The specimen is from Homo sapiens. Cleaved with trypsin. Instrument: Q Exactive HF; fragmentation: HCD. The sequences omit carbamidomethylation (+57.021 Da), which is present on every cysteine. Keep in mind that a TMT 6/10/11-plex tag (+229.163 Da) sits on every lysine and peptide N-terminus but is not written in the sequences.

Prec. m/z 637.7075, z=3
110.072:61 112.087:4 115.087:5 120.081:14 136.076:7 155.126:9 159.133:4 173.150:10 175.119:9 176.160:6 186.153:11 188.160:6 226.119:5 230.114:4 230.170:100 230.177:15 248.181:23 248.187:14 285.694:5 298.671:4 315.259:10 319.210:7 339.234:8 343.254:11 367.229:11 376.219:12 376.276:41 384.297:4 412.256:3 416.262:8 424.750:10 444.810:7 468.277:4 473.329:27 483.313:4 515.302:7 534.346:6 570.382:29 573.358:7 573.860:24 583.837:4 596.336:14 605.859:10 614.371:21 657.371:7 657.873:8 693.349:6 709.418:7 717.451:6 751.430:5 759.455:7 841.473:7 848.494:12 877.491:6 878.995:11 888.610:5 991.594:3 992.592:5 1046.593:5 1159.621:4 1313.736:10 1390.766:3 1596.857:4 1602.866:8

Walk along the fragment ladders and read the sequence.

With m/z 637.7075 and charge 3+, the precursor has a neutral mass of 1910.101 Da.

For the y series, read from the C-terminus and start from water plus a proton (19.018):
y1 376.276: +357.258 = K(+229.16)
y2 473.329: +97.053 = P
y3 570.382: +97.053 = P
y4 717.451: +147.069 = F
y5 848.494: +131.043 = M
y7 1046.593: +198.099 = possibly P + T (order not shown)
Final y -> MH+: 864.51 = a stretch that the mass alone does not identify

b fragments, read from the N-terminus, starting with one proton (1.007):
b1 367.229: +366.222 = H with the terminal +229.16
b2 468.277: +101.048 = T
b3 596.336: +128.059 = Q
b4 709.418: +113.082 = L/I

Joining the ladders at b 709.418 and y 1046.593: 156.10 = R

Partial sequence: HTQLR[198.099]MFPPK. Leu and Ile weigh the same, so both are written L.

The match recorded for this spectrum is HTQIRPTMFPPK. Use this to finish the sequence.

198.099 Da is PT, whose residues add up to 198.100.
Total: 1910.097 Da calculated, 1910.101 Da from the precursor.

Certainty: 99%
Fragment annotation:
| m/z | ion |
|---|---|
| 376.276 | y1+ |
| 473.329 | y2+ |
| 570.382 | y3+ |
| 285.694 | y3++ |
| 717.451 | y4+ |
| 848.494 | y5+ |
| 424.750 | y5++ |
| 1046.593 | y7+ |
| 367.229 | b1+ |
| 468.277 | b2+ |
| 596.336 | b3+ |
| 298.671 | b3++ |
| 709.418 | b4+ |
| 339.234 | a1+ |
| 110.072 | imm H |
| 112.087 | imm R-NH3 |
| 120.081 | imm F |
| 230.170 | intact tag |